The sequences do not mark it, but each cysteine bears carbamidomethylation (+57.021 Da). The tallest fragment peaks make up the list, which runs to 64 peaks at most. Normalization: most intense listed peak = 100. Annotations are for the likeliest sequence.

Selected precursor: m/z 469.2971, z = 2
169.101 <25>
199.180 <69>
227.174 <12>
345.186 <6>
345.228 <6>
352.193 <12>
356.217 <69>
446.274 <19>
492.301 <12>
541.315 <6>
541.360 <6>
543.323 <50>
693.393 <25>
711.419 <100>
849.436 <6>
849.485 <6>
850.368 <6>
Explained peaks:
711.419,y6
199.180,a2
356.217,y6^2
543.323,y4
446.274,y3
227.174,b2
First choice: ILPAPWLK (prob. 90%)
Calculated mass: 936.5797 Da; Intensity explained: 73%; Bonds covered: 3 of 7; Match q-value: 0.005; Neutral mass: 936.580 Da

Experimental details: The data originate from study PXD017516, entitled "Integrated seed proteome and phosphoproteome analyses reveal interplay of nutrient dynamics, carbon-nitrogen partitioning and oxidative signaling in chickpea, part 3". Taxon: Cicer arietinum. The digest was prepared with trypsin. The spectra were recorded on TripleTOF 6600.